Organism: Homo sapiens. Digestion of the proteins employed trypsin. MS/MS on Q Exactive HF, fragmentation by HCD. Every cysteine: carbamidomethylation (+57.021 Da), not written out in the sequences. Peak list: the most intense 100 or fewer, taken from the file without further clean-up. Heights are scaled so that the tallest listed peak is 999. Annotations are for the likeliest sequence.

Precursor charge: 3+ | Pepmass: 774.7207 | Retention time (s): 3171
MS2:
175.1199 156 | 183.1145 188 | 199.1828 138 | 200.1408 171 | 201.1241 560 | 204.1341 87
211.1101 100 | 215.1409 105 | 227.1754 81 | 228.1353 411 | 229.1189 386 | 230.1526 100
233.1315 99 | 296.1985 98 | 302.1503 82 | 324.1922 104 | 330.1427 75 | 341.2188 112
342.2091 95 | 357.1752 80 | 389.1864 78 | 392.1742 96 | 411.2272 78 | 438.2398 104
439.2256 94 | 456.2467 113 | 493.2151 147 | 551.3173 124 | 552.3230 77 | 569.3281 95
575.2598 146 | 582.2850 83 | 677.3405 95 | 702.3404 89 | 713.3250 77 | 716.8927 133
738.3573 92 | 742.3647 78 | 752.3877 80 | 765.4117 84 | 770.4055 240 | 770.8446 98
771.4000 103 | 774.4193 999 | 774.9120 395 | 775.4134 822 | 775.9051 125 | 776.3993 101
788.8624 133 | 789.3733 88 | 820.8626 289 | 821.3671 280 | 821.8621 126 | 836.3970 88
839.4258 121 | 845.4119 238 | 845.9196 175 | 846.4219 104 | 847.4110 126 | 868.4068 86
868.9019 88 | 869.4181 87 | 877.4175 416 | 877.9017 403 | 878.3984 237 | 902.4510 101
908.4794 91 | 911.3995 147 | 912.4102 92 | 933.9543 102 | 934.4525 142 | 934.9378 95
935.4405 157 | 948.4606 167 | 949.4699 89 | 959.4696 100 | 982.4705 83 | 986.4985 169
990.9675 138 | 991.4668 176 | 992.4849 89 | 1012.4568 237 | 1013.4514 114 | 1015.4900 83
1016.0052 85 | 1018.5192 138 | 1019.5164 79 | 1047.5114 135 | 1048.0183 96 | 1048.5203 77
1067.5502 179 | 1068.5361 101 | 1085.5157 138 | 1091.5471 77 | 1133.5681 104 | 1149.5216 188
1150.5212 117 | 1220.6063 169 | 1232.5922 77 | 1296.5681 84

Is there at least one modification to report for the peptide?
Yes. To report: oxidation on M14.

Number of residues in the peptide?
Number of residues: 20.

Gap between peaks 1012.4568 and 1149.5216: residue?
The gap is 137.0648, which matches histidine (H), residue mass 137.0589.

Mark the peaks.
ion	m/z
y1	175.1199
a2	201.1241
b2-18	211.1101
b2	229.1189
b3-18	324.1922
int. LNI	341.2188
b3	342.2091
y3	392.1742
b4-18	438.2398
b4-17	439.2256
b4	456.2467
y4	493.2151
b5-18	551.3173
b5-18 13C	552.3230
b5	569.3281
y10^2	575.2598
y6	677.3405
y12^2	713.3250
y14-64^2	788.8624
y14^2	820.8626
y14^2 13C	821.3671
y14^2 13C2	821.8621
y15-64^2	845.4119
y15-64^2 13C	845.9196
y15-64^2 13C2	846.4219
y8-64	847.4110
y15-18^2	868.4068
y15-18^2 13C	868.9019
y15^2	877.4175
y8	911.3995
y8 13C	912.4102
y16^2	933.9543
y16^2 13C	934.4525
y9-64	948.4606
y9-64 13C	949.4699
y17-17^2	982.4705
y17^2	990.9675
y17^2 13C	991.4668
y9	1012.4568
y9 13C	1013.4514
y18^2	1047.5114
y18^2 13C	1048.0183
y18^2 13C2	1048.5203
y10-64	1085.5157
y10	1149.5216
y10 13C	1150.5212
y11-64	1232.5922
y11	1296.5681

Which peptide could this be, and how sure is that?
EVLNILTNEFHTSM(ox)ALTGCR
Confidence: confident
Apparently also in the isolation window: NSQSFFSGLFGGSSK, charge 2, m/z 775.38; its peaks: b3 330.1427, y6 582.2850, y9 839.4258, y10 986.4985, y11 1133.5681